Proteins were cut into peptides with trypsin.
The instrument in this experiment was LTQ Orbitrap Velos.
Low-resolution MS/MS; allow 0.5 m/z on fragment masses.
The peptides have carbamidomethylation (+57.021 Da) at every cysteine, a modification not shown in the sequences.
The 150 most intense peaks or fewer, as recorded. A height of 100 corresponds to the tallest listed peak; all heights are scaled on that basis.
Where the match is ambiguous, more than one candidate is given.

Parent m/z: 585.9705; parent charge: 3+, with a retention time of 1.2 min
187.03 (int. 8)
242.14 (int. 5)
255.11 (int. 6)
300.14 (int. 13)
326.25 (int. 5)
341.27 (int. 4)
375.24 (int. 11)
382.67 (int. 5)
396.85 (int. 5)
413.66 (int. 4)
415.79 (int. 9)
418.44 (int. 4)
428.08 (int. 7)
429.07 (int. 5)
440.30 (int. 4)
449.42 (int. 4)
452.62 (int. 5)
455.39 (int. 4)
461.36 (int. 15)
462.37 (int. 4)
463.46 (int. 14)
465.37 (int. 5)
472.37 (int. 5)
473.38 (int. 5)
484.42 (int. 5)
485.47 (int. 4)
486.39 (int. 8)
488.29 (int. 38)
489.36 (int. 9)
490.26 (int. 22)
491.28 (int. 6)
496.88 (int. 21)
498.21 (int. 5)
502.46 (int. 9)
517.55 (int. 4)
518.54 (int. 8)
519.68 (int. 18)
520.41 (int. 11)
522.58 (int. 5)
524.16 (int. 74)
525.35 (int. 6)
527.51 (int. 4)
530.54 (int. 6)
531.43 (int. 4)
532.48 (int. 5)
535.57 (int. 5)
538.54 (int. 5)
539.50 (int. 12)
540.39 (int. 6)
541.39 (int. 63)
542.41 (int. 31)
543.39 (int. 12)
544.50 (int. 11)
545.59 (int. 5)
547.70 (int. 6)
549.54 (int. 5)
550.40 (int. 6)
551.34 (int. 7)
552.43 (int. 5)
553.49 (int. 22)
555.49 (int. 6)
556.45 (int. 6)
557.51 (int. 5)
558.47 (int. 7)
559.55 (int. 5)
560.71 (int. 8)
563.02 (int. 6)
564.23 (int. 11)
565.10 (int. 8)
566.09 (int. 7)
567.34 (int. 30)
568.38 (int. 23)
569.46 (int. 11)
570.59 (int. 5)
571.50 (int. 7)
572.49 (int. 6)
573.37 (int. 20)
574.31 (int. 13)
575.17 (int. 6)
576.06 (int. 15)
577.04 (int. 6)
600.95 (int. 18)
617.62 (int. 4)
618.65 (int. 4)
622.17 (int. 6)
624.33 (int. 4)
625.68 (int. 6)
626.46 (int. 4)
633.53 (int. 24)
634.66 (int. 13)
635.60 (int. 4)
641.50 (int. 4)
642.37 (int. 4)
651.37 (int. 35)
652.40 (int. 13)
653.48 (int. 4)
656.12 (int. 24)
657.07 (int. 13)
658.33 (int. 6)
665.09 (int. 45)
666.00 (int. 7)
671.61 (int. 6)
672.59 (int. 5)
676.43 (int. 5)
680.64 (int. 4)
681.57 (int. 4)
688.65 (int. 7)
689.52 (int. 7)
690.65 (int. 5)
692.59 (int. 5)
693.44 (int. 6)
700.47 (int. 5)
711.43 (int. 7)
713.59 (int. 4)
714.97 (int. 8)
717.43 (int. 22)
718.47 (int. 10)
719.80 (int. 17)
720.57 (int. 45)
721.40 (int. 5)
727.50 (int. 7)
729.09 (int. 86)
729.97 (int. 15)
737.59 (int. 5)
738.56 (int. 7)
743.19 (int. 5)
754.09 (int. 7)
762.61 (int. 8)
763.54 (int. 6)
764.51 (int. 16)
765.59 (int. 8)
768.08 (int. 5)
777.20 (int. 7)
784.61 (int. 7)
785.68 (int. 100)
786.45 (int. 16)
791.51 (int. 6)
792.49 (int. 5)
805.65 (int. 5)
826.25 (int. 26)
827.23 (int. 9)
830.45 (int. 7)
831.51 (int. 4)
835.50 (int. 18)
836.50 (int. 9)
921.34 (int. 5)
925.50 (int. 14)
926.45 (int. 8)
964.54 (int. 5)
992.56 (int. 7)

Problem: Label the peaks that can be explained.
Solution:
488.29  y4
651.37  y5 +Y
764.51  y6 +L
835.50  y7 +A
964.54  y8 +E
600.95  y10^2+ +HV
665.09  y11^2+ +Q
729.09  y12^2+ +Q
785.68  y13^2+ +L
524.16  y13^3+
187.03  b2 +DA
300.14  b3 +L
693.44  b6 +QQH
461.36  b8^2+ +VE
992.56  b9 +A
496.88  b9^2+
553.49  b10^2+ +L
489.36  y4 M+1
652.40  y5 M+1
765.59  y6 M+1
836.50  y7 M+1

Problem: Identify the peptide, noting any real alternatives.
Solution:
* DALQQHVEALYPMLK - secure